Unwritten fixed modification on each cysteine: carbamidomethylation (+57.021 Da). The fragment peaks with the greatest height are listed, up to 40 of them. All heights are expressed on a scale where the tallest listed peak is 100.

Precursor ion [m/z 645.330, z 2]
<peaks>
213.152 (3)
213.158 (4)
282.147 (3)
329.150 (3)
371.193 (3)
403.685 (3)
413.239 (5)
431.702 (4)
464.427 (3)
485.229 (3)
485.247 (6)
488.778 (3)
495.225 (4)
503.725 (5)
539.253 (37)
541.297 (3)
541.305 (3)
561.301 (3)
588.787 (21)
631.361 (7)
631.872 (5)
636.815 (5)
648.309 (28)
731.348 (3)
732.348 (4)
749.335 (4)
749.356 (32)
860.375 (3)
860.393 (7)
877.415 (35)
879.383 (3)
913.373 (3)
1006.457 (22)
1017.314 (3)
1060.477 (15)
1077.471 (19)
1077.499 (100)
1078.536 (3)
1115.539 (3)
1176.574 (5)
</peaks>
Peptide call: IVAEQTYNSHK (confident, 99%)
PTMs: none
Molecular formula: C56H88N16O19
Calculated monoisotopic mass: 1288.6412 Da
Cleavages seen: 7 of 10
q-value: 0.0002
Protein: PD(D/E)XK endonuclease domain-containing protein (NEF87_002783, A0ABY6HSL3)
Protein positions: 100-110
Taxon: Candidatus Lokiarchaeum
Residues the ladder does not order: N8-K11
Identified fragments: 213.158 b2 | 413.239 b4 | 485.247 y4 | 495.225 y8-NH3^2 | 539.253 y9^2 | 541.297 b5 | 588.787 y10^2 | 636.815 precursor-NH3^2 | 648.309 y5 | 731.348 y6-H2O | 749.356 y6 | 860.393 y7-NH3 | 877.415 y7 | 1006.457 y8 | 1060.477 y9-NH3 | 1077.499 y9 | 1176.574 y10

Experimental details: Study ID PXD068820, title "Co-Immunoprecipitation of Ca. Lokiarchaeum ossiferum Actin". The biological source of the sample is Candidatus Lokiarchaeum ossiferum. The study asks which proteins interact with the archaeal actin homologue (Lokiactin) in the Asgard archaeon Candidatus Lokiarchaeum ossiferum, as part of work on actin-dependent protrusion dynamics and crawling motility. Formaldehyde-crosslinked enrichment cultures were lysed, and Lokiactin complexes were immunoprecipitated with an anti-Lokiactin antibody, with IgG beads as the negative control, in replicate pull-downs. Sample conditions: material: formaldehyde-crosslinked cell lysate; treatment: IgG beads (control); extract: immunoprecipitation, on-bead digest. enzyme=trypsin. Acquired on timsTOF HT.